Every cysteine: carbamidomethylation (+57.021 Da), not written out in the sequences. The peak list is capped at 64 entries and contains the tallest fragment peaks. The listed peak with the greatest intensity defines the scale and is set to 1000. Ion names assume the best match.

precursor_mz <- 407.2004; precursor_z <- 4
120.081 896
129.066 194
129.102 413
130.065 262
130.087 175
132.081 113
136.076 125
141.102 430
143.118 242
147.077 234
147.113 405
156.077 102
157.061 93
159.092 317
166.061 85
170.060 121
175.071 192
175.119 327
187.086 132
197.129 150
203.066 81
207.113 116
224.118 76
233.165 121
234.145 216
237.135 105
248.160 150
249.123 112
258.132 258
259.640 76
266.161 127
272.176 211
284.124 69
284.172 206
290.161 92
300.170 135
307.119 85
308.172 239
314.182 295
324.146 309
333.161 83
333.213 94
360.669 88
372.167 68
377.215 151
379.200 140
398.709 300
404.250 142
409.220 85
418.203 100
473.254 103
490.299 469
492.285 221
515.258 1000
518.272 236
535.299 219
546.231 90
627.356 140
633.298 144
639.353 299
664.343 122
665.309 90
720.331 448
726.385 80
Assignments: 147.113 y1, 284.172 y2, 518.272 y4, 259.640 y4^2+, 633.298 y5, 720.331 y6, 360.669 y6^2+, 308.172 b3, 665.309 b6, 333.161 b6^2+, 129.102 y1-H2O, 130.087 y1-NH3, 266.161 y2-H2O, 290.161 b3-H2O, 143.118 a2, 372.167 internal SFH, 120.081 Imm-F, 159.092 Imm-W
Match: AVHWNGQISDSFHK
Reliability: 99%
Lower-ranked matches: none close
Formula: C73H104N22O21; Monoisotopic mass: 1624.7746 Da; Precursor error: -1.3 ppm; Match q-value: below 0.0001; Protein match: Desmoplakin a (LOC127373778, A0A8C4HWH1); Position in protein: 844-857; Measured neutral mass: 1624.772 Da; Residues whose order the peaks leave open: A1-H3, W4-G6, Q7-I8, S11-F12

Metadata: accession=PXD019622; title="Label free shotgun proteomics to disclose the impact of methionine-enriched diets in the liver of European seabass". Organism(s): Dicentrarchus labrax. Conditions of this sample: material: liver; time: 85 days of feeding. The protein sample was treated with trypsin for digestion. The experiment used Q Exactive as its mass spectrometer.